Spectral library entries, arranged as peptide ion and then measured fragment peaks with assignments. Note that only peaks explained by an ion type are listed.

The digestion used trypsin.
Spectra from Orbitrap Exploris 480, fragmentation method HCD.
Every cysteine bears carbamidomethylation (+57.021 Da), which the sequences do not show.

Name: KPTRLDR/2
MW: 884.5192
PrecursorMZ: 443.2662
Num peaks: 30
157.108 2 y1-H2O
158.093 3 y1-NH3
175.119 100 y1
209.128 2 b2-NH3
226.155 4 b2
273.120 2 y2-NH3
290.147 2 y2
330.692 3 y5 2+
356.210 1 b6 2+
370.213 3 y6-H2O 2+
370.706 13 y6-NH3 2+
379.219 33 y6 2+
403.232 6 y3
434.261 56 p-H2O 2+
434.755 69 p-NH3 2+
483.303 3 b4
486.265 1 int. TRLD
542.306 2 y4-NH3
568.392 1 a5
583.319 8 int. PTRLD
596.388 2 b5
642.364 2 y5-H2O
643.353 9 y5-NH3
660.381 2 y5
693.404 2 b6-H2O
694.390 7 b6-NH3
711.414 65 b6
739.422 6 y6-H2O
740.405 41 y6-NH3
757.430 7 y6
P(correct): 0.95